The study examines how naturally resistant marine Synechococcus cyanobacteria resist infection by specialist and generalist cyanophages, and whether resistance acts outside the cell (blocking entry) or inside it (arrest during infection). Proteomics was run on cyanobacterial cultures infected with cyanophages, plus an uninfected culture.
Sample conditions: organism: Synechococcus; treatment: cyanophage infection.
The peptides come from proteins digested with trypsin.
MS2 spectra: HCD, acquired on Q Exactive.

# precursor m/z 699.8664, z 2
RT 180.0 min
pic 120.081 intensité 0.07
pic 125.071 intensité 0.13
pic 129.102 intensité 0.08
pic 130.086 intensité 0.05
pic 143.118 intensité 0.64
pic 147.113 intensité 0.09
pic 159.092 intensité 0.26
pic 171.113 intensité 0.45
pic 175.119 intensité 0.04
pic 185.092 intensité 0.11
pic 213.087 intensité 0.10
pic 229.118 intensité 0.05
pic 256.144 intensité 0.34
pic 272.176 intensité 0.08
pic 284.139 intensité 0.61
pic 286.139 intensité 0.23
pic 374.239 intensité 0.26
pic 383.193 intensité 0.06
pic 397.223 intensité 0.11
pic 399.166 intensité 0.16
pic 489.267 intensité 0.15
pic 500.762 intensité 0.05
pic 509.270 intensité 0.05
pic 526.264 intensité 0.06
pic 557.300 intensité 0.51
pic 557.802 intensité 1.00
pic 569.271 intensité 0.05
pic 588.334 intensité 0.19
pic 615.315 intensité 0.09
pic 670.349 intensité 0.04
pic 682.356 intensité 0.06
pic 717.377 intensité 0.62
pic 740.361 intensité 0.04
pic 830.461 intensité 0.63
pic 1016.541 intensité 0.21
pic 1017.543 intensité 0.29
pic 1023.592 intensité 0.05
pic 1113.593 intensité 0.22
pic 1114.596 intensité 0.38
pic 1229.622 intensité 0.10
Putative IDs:
1. GLDPWIEVDGGIK [possible]
2. GLDPWIEVDGGLK [possible]
Observed mass: 1397.718 Da
Interpreted peaks, taking the likeliest candidate: y1 +K at 147.113, y4 +GGI at 374.239, y5 +D at 489.267, y6 +V at 588.334, y7 +E at 717.377, y8 +I at 830.461, y9 +W at 1016.541, y10 +P at 1113.593, y10++ at 557.300, b2 +GL at 171.113, b3 +D at 286.139, b4 +P at 383.193, b5 +W at 569.271, b6 +I at 682.356, y1-H2O at 129.102, y1-NH3 at 130.086, a2 at 143.118, internal DP-CO at 185.092, internal DP at 213.087, internal LD at 229.118, internal PW-CO at 256.144, internal PW at 284.139, internal PWI at 397.223, internal DPW at 399.166, internal PWIE at 526.264, internal PWIEVD at 740.361, imm(W) at 159.092